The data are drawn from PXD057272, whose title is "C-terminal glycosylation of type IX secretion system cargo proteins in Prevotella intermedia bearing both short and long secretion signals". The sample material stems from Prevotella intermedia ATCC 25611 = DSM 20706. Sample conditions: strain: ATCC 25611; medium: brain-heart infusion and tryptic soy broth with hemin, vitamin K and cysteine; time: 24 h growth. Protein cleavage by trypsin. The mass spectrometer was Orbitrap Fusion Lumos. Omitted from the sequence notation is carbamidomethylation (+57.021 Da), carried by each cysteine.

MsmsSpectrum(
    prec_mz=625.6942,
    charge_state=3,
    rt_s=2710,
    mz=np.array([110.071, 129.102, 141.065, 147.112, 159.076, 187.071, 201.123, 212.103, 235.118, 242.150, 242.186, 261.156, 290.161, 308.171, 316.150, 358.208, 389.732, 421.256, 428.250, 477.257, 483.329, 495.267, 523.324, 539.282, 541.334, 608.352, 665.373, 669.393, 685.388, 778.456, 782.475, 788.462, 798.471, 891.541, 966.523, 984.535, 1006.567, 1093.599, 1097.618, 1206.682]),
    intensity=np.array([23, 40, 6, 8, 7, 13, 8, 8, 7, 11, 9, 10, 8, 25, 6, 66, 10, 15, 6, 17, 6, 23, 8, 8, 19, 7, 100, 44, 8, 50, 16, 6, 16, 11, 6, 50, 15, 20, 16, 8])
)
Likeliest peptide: ADIKIQISDLLGIHPNK (confidence 0.99)
Backbone bonds with an ion: 15 of 16 | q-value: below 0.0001 | Stretches of unproven order: A1-D2
Fragment assignments:
- 110.07: H immonium
- 129.10: y1-H2O+
- 147.11: y1+
- 159.08: a2+
- 187.07: b2+
- 201.12: int(IS)
- 212.10: int(PN)
- 235.12: int(HP)
- 242.15: int(IQ)
- 242.19: int(IK)
- 261.16: y2+
- 308.17: int(GIH)
- 316.15: int(ISD)
- 358.21: y3+
- 389.73: y7++
- 421.26: int(LGIH)
- 428.25: b4+
- 477.26: y4-H2O+
- 483.33: int(IKIQ)
- 495.27: y4+
- 523.32: b5-H2O+
- 541.33: b5+
- 608.35: y5+
- 665.37: y6+
- 669.39: b6+
- 778.46: y7+
- 782.48: b7+
- 788.46: y14++
- 891.54: y8+
- 966.52: b9-H2O+
- 984.54: b9+
- 1006.57: y9+
- 1093.60: y10+
- 1097.62: b10+
- 1206.68: y11+